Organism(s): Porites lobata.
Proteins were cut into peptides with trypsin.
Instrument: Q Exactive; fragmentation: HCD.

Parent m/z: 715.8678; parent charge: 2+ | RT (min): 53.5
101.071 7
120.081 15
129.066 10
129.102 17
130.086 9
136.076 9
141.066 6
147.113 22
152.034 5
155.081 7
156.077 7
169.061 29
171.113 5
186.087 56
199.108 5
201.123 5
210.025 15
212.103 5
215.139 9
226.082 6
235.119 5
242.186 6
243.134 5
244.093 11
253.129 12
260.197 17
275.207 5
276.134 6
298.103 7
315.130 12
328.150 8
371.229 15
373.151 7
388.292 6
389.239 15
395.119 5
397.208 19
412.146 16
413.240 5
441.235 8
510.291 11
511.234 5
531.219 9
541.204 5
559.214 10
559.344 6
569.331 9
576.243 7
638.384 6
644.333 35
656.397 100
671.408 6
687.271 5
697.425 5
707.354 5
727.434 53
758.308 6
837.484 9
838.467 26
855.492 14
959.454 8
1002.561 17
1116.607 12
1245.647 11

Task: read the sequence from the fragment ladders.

Precursor: m/z 715.8678; charge: 2+; neutral mass: 1429.721 Da.

y ions in order from the C-terminus, measured from water plus a proton (19.018):
y1 147.113: +128.095 = K
y2 260.197: +113.084 = L/I
y3 389.239: +129.042 = E
y5 559.344: +170.105 = a gap that fits A + V, or G + L/I (order open)
y6 656.397: +97.053 = P
y7 727.434: +71.037 = A
y8 855.492: +128.058 = Q
y9 1002.561: +147.069 = F
y10 1116.607: +114.046 = N
y11 1245.647: +129.040 = E
MH+ minus the last y ion: 185.08 = a gap that fits A + N, or G + Q (order open)

b series from the N-terminal end, starting value H+ (1.007):
b2 186.087: +185.080 = a gap that fits A + N, or G + Q (order open)
b3 315.130: +129.043 = E
b5 576.243: +261.113 = a gap that fits F + N (order open)

Combined: [185.080 Da]ENFQAP[170.105 Da]ELK. These steps give only the mass of each gap. Read L as L or I.

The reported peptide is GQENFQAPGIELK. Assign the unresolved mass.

The gap of 185.080 is GQ, calculated 185.080.
The gap of 170.105 is GI, calculated 170.106.
Its calculated mass is 1429.720 Da, and the precursor gives 1429.721.

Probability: 99%
Peak assignments:
147.113: y1
260.197: y2
389.239: y3
559.344: y5
656.397: y6
727.434: y7
855.492: y8
1002.561: y9
1116.607: y10
1245.647: y11
186.087: b2
315.130: b3
576.243: b5
129.102: y1-18
130.086: y1-17
242.186: y2-18
371.229: y3-18
638.384: y6-18
837.484: y8-18
838.467: y8-17
169.061: b2-17
298.103: b3-17
412.146: b4-17
559.214: b5-17
687.271: b6-17
758.308: b7-17
707.354: prec-17^2
155.081: int(PG)
171.113: int(GI)
215.139: int(IE-28)
226.082: int(EN-18)
243.134: int(IE)
244.093: int(EN)
276.134: int(FQ)
397.208: int(PGIE)
413.240: int(GIEL)
510.291: int(PGIEL)
101.071: imm. Q
120.081: imm. F